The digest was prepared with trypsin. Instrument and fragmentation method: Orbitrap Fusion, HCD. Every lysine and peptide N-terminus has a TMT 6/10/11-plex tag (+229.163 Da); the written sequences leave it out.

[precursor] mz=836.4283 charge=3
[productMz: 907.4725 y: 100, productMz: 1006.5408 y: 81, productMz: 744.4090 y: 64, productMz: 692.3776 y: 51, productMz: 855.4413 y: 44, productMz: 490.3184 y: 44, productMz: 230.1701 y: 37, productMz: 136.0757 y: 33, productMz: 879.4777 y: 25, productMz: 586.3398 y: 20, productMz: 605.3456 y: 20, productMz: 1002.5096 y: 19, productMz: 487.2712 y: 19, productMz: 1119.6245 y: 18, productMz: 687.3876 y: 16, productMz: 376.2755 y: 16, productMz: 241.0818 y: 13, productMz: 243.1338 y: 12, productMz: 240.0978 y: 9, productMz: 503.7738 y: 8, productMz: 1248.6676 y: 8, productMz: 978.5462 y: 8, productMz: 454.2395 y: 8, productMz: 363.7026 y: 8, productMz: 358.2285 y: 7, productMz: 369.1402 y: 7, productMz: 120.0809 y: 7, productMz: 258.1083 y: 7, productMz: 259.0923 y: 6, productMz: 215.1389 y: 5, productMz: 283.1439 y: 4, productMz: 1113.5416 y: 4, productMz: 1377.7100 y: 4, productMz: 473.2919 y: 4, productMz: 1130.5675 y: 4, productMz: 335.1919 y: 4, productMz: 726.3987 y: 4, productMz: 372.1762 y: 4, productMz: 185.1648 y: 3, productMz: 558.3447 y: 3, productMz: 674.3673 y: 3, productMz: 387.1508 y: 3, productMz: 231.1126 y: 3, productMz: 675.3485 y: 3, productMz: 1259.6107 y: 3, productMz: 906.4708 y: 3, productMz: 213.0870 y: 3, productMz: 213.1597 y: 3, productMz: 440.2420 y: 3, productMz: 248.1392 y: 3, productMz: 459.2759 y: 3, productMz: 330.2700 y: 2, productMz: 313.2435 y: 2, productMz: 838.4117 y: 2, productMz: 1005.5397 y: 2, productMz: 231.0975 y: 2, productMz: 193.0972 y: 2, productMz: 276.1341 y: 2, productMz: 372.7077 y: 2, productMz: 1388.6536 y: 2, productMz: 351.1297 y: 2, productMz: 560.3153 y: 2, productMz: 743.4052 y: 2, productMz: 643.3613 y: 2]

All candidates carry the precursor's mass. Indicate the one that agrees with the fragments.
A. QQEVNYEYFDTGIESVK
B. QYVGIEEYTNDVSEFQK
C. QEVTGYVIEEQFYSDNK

C; QEVTGYVIEEQFYSDNK.

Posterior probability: 99%
Ion assignments: y1 = 376.2755 | y2 = 490.3184 | y3 = 605.3456 | y4 = 692.3776 | y5 = 855.4413 | y6 = 1002.5096 | y7 = 1130.5675 | y8 = 1259.6107 | y9 = 1388.6536 | b1 = 358.2285 | b2 = 487.2712 | b3 = 586.3398 | b4 = 687.3876 | b5 = 744.4090 | b6 = 907.4725 | b7 = 1006.5408 | b8 = 1119.6245 | b9 = 1248.6676 | b10 = 1377.7100 | y2-NH3 = 473.2919 | y4-H2O = 674.3673 | y4-NH3 = 675.3485 | y5-NH3 = 838.4117 | y7-NH3 = 1113.5416 | b5-H2O = 726.3987 | a2 = 459.2759 | a3 = 558.3447 | a6 = 879.4777 | a7 = 978.5462 | int. VI-CO = 185.1648 | int. VI = 213.1597 | int. IE-CO = 215.1389 | int. EE-CO = 231.0975 | int. EQ-H2O = 240.0978 | int. EE-H2O = 241.0818 | int. IE = 243.1338 | int. QF-CO = 248.1392 | int. EQ = 258.1083 | int. EE = 259.0923 | int. QF = 276.1341 | int. EEQ-H2O = 369.1402 | int. IEE = 372.1762 | int. EEQ = 387.1508 | Imm-F = 120.0809 | Imm-Y = 136.0757 | cleaved tag = 230.1701